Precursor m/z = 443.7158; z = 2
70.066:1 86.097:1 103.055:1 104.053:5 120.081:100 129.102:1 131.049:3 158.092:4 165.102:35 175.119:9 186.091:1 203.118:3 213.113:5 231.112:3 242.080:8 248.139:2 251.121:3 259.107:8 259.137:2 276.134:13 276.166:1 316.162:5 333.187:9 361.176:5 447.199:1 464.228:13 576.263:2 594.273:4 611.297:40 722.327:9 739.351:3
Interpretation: FQFMGTR (prob. 99%)
Formula: C40H59N11O10S
Calculated mass: 885.4167 Da
Precursor mass error: +0.4 ppm
Intensity explained: 77%
Protein: Platelet-derived growth factor (PDGF) family profile domain-containing protein (DPMN_116218, A0A9D4QTC7)
Location: 146-152
Precursor neutral mass: 885.417 Da
Identified fragments:
104.053: Imm-M
120.081: Imm-F
158.092: y1-NH3
175.119: y1
248.139: a2
259.107: b2-NH3
259.137: y2-NH3
276.134: b2
276.166: y2
316.162: y3-NH3
333.187: y3
361.176: y6-H2O(2+)
447.199: y4-NH3
464.228: y4
594.273: y5-NH3
611.297: y5
722.327: y6-NH3
739.351: y6

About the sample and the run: The sample is from Dreissena polymorpha. The enzyme used for digestion was trypsin. Instrument for these spectra: Q Exactive HF.